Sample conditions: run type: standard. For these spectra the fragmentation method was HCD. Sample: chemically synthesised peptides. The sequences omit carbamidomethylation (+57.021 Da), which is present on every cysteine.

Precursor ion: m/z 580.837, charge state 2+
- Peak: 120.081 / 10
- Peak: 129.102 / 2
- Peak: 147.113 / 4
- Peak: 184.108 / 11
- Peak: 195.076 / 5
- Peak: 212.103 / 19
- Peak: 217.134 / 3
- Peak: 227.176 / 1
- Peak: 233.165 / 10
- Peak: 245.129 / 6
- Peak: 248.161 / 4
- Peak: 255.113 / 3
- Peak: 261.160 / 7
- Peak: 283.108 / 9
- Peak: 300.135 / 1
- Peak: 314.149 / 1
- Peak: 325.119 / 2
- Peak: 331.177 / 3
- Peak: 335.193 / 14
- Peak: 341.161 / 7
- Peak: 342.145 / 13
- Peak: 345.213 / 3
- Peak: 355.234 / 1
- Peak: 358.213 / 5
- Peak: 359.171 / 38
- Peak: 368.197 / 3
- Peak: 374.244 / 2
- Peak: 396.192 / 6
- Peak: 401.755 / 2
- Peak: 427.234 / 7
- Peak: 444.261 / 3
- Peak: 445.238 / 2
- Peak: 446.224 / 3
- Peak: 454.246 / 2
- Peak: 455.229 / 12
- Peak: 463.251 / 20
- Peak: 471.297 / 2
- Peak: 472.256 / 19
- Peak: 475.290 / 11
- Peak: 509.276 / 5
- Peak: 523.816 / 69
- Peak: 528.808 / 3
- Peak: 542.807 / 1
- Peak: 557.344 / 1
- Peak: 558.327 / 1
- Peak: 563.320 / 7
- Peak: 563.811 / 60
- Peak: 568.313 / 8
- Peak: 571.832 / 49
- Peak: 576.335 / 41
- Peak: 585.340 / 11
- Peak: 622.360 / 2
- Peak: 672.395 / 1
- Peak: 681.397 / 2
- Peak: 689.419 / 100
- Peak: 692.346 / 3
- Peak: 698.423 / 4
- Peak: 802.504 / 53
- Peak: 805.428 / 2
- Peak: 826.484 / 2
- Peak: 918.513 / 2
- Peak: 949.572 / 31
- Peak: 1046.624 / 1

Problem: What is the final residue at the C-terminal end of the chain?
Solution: Residue: lysine (K).

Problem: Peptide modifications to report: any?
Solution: No reportable modification.

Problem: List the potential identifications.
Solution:
#1 NPFILIQSTK 99%

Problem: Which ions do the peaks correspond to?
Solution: 120.081: immonium F | 129.102: y1-H2O | 147.113: y1 | 184.108: a2 | 195.076: b2-NH3 | 212.103: b2 | 217.134: PF-CO internal | 227.176: IL internal | 233.165: FI-CO internal | 245.129: PF internal | 248.161: y2 | 261.160: FI internal | 331.177: a3 | 335.193: y3 | 341.161: b3-H2O | 342.145: b3-NH3 | 345.213: y6(2+) | 355.234: LIQ internal | 358.213: PFI internal | 359.171: b3 | 374.244: FIL internal | 401.755: y7(2+) | 444.261: a4 | 445.238: y4-H2O | 446.224: y4-NH3 | 454.246: b4-H2O | 455.229: b4-NH3 | 463.251: y4 | 471.297: PFIL internal | 472.256: b4 | 475.290: y8(2+) | 523.816: y9(2+) | 557.344: a5 | 558.327: y5-H2O | 568.313: b5-NH3 | 571.832: prec-H2O(2+) | 576.335: y5 | 585.340: b5 | 672.395: y6-NH3 | 681.397: b6-NH3 | 689.419: y6 | 698.423: b6 | 802.504: y7 | 826.484: b7 | 949.572: y8 | 1046.624: y9

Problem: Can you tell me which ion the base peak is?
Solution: That peak, m/z 689.419, is y6: the last 6 residues (LIQSTK), charge 1+.